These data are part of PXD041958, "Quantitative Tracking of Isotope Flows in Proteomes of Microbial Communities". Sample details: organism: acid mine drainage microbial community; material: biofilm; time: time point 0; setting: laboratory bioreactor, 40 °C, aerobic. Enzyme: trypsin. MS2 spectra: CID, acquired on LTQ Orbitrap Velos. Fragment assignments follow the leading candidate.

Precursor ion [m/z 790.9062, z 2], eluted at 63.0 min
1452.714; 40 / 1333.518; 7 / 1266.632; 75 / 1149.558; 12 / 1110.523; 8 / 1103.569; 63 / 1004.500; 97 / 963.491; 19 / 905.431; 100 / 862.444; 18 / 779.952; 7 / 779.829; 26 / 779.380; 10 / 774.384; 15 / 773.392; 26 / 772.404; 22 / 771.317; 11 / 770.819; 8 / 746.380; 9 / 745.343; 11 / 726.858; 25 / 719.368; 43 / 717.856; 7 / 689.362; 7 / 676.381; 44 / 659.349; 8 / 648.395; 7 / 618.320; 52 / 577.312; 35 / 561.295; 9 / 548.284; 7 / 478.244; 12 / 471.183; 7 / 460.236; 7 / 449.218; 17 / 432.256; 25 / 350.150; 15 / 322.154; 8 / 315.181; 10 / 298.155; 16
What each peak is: 298.155 b2-17 | 315.181 b2 | 322.154 internal-WY-28 | 350.150 internal-WY | 432.256 y4 | 449.218 internal-WYV | 460.236 b3-18 | 478.244 b3 | 548.284 internal-WYVV | 561.295 y5 | 577.312 b4 | 618.320 y6 | 659.349 b5-17 | 676.381 b5 | 717.856 y13-18^2 | 719.368 y7 | 726.858 y13^2 | 773.392 b6-18 | 774.384 b6-17 | 862.444 b7 | 905.431 y9 | 963.491 b8 | 1004.500 y10 | 1103.569 y11 | 1149.558 b10 | 1266.632 y12 | 1452.714 y13
Peptide call: KWYVVDATGQ[Deamidated]TVGR
Conf.: 99%
Modified residues: deamidation on Q10; Precursor mass error: -1.0 ppm; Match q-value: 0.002; Stretches of unproven order: D6-A7, T11-R14